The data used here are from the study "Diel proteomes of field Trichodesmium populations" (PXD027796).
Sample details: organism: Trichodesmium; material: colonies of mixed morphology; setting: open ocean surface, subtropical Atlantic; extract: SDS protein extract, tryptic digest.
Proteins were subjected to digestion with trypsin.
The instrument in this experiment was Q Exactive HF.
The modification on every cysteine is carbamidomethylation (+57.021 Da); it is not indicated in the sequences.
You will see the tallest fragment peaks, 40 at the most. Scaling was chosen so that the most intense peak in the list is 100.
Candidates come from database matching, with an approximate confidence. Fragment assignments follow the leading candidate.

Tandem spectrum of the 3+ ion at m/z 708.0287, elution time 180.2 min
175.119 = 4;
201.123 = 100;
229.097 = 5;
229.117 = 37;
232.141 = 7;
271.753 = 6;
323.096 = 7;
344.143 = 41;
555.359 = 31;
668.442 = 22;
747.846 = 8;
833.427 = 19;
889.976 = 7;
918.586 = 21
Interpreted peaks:
175.119	y1 +R
232.141	y2 +G
555.359	y5 +PII
668.442	y6 +L
918.586	y8 +HI
833.427	y14++
889.976	y15++ +L
229.117	b2 +DI
344.143	b3 +D
201.123	a2
Call: DIDLFSSCEHHILPIIGR [less likely]; DIDLFSSCEHHILPILGR [less likely]; DIDIFSSCEHHILPIIGR [less likely]
The I/L forms fit the peaks equally well.
Precursor neutral mass: 2121.064 Da